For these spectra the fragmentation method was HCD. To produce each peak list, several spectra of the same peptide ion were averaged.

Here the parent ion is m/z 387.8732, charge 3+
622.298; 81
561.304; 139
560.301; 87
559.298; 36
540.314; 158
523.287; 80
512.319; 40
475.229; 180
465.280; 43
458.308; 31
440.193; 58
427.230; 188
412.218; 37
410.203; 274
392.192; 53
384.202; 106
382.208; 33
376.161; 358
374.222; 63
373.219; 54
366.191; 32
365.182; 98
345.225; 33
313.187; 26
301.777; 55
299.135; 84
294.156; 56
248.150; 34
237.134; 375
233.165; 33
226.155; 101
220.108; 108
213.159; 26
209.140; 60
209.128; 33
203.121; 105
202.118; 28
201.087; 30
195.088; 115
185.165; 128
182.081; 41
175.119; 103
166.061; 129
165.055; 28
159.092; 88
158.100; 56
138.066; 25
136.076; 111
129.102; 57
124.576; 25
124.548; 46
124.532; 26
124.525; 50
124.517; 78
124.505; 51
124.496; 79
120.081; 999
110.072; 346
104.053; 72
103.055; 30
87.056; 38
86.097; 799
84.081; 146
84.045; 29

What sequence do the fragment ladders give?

Since the precursor at m/z 387.8732 has charge 3+, its neutral mass is 1160.598 Da.

For the y series, read from the C-terminus and start from water plus a proton (19.018):
y1 182.081: +163.063 = Y
y3 376.161: +194.080 = a gap that fits G + H (order open)
y4 475.229: +99.068 = V
y5 622.298: +147.069 = F
MH+ exceeds the last y ion by 539.31, corresponding to residues not identified by this step

Start at 1.007 (a proton) and follow the b series from the N-terminus:
b2 226.155: +225.148 = a gap that fits K + P (order open)
b3 313.187: +87.032 = S
b4 427.230: +114.043 = N
b5 540.314: +113.084 = L/I

The steps fix [gap 225.148]SNLFV[gap 194.080]Y, where a mass stands for residues that they leave open. L stands for leucine or isoleucine, which have the same mass.

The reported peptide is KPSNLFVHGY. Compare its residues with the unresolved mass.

- KP: calculated 225.148, observed 225.148
- HG: calculated 194.080, observed 194.080
Whole peptide: calculated 1160.598 Da, measured 1160.598.

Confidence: near certain, 99%
Assigned peaks:
84.08: Imm-K-17
86.10: Imm-L/I
87.06: Imm-N
110.07: Imm-H
120.08: Imm-F
136.08: Imm-Y
182.08: y1
195.09: int HG
209.13: b2-17
209.14: int VH-28
226.16: b2
237.13: int VH
294.16: int VHG
299.14: int PSN
313.19: b3
376.16: y3
384.20: int FVH
410.20: b4-17
412.22: int PSNL
427.23: b4
475.23: y4
512.32: a5
523.29: b5-17
540.31: b5
622.30: y5